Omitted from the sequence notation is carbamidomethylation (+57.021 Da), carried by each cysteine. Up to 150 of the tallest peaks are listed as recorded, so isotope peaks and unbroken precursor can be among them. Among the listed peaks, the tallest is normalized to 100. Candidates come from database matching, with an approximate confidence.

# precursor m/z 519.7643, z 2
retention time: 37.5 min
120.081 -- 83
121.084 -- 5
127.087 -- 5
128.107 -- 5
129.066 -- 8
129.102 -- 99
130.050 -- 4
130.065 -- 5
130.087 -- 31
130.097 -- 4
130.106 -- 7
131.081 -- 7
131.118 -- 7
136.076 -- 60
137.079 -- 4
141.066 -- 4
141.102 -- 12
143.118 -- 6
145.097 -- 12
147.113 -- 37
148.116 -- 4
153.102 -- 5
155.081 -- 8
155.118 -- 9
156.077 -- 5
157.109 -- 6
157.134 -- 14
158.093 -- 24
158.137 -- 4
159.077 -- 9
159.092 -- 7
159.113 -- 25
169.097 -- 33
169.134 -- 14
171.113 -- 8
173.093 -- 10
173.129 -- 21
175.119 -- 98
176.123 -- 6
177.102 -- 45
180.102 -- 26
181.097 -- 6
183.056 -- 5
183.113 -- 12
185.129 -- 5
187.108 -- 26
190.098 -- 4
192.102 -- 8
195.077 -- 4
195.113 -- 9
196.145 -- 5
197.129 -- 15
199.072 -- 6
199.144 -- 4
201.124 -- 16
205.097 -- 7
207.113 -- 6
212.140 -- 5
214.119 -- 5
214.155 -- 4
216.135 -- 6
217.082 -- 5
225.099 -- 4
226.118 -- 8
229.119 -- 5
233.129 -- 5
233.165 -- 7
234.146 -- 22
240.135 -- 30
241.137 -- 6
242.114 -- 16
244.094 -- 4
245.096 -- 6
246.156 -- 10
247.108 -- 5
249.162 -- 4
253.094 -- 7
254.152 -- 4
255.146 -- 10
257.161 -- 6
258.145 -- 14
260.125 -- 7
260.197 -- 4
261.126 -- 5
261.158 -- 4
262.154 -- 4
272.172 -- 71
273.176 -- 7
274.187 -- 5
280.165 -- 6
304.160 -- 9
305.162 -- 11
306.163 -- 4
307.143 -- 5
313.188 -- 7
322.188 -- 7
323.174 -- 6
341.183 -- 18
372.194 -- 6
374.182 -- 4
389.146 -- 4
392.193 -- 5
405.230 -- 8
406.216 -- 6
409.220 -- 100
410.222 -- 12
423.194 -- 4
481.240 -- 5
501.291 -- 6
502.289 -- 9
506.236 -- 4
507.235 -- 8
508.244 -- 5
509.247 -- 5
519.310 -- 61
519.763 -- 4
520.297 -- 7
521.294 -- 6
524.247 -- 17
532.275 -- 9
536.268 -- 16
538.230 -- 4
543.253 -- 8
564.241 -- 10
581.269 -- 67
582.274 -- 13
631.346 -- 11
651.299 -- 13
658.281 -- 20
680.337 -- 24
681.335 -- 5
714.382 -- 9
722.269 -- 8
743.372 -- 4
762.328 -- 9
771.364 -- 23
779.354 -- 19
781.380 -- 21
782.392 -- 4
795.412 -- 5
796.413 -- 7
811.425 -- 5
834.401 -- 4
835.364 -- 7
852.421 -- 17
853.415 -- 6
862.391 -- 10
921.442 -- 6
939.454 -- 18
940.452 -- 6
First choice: VSATVGDSFR - confident
Mods: none; Precursor error: -0.1 ppm; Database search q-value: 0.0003; Source protein: Large ribosomal subunit protein bL21 (rplU, Q73LW1); Species: Treponema denticola; Observed mass: 1037.514 Da; Order not shown by the fragments: none
Annotated peaks:
mz,ion
175.119,y1
322.188,y2
409.220,y3
524.247,y4
581.269,y5
680.337,y6
781.380,y7
852.421,y8
939.454,y9
187.108,b2
258.145,b3
157.109,y1-H2O
158.093,y1-NH3
305.162,y2-NH3
392.193,y3-NH3
506.236,y4-H2O
564.241,y5-NH3
921.442,y9-H2O
169.097,b2-H2O
240.135,b3-H2O
341.183,b4-H2O
159.113,a2
519.763,precursor++
242.114,int(SAT-H2O)
260.125,int(SAT)
120.081,imm(F)
121.084,imm(F) iso1
176.123,y1 iso1
241.137,b3-H2O iso1
306.163,y2-NH3 iso1
410.222,y3 iso1
582.274,y5 iso1
681.335,y6 iso1
940.452,y9 iso1

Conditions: The sample was obtained from Treponema denticola ATCC 35405. Digestion was done with trypsin. Run on Q Exactive, fragmented with HCD.